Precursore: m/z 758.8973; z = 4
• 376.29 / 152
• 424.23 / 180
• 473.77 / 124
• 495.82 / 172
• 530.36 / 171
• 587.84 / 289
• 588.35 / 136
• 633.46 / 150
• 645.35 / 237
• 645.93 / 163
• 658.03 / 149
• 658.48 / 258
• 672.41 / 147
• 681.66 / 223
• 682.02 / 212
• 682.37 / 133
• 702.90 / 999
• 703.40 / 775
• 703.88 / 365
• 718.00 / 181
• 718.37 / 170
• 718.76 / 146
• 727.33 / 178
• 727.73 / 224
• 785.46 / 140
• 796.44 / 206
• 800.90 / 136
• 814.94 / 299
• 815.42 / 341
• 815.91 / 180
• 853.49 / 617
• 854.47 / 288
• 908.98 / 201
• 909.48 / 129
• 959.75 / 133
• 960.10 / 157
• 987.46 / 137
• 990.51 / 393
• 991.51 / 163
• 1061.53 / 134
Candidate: (+229.16)-K(+229.16)MEVIDDDVPSFHAHGYQEK(+229.16)
Posterior probability: 99%
Formula: C127[13C]12H213N30[15N]3O40S; Calculated monoisotopic mass: 3031.5682 Da; Error: -2.7 ppm; Matched intensity: 57%; Backbone bonds with an ion: 13 of 19; Protein: Beta-crystallin B2 (CRYBB2, P02522); Protein's organism: Bos taurus
Interpreted peaks:
  376.29 y1
  633.46 y3
  796.44 y4
  853.49 y5
  990.51 y6
  495.82 y6++
  1061.53 y7
  815.42 y12++
  987.46 y15++
  718.37 b2
  424.23 b3++
  473.77 b4++
  530.36 b5++
  587.84 b6++
  645.35 b7++
  702.90 b8++
  682.02 b14+++
  908.98 b12-H2O++
  800.90 b10++ or b17+++
  854.47 y5 M+1
  991.51 y6 M+1

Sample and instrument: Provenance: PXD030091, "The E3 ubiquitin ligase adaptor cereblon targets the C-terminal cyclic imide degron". Species in the dataset: Homo sapiens and Bos taurus. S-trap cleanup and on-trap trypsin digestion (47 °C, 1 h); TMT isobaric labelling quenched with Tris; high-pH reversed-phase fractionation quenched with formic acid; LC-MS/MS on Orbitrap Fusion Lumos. Enzyme used for proteolysis: trypsin. Acquisition: CID on Orbitrap Fusion Lumos. Fragment masses are of low resolution, good to about 0.5 m/z.